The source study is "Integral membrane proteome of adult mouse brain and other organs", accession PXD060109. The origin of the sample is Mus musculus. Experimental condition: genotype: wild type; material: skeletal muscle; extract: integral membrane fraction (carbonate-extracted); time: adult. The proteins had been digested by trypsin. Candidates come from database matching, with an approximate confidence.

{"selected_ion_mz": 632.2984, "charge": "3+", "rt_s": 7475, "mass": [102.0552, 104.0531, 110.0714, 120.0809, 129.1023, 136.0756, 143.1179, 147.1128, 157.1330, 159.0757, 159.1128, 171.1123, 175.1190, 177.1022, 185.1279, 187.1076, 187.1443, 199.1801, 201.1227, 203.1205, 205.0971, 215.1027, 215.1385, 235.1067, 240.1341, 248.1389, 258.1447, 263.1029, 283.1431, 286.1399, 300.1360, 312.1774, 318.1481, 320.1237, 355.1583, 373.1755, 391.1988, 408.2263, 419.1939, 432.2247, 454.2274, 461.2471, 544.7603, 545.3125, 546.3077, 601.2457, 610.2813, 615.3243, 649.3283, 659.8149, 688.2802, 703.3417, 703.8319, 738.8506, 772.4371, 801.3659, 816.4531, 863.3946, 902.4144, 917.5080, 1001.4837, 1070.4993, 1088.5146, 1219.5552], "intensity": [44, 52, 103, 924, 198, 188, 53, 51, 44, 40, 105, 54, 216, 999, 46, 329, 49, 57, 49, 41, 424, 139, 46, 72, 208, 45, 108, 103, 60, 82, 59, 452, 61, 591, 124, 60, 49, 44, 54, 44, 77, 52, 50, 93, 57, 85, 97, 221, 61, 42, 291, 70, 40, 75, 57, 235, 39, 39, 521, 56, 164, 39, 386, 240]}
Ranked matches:
  GFDVASVMSVTLSC[Propionamide]DHR, likely, 75%
Interpreted peaks: 175.1190 (y1), 312.1774 (y2), 601.2457 (y4), 688.2802 (y5), 801.3659 (y6), 902.4144 (y7), 1001.4837 (y8), 1088.5146 (y9), 544.7603 (y9++), 1219.5552 (y10), 610.2813 (y10++), 659.8149 (y11++), 738.8506 (y13++), 205.0971 (b2), 320.1237 (b3), 419.1939 (b4), 1070.4993 (y9-H2O), 177.1022 (a2), 391.1988 (a4), 143.1179 (internal VA-CO), 159.0757 (internal AS), 159.1128 (internal SV-CO), 171.1123 (internal VA), 187.1076 (internal SV), 187.1443 (internal TL-CO), 201.1227 (internal VT), 215.1027 (internal DV), 215.1385 (internal TL), 235.1067 (internal FD-CO), 240.1341 (internal VAS-H2O), 258.1447 (internal VAS), 263.1029 (internal FD), 286.1399 (internal DVA), 300.1360 (internal SVM-H2O), 318.1481 (internal SVM), 104.0531 (immonium M), 110.0714 (immonium H), 120.0809 (immonium F)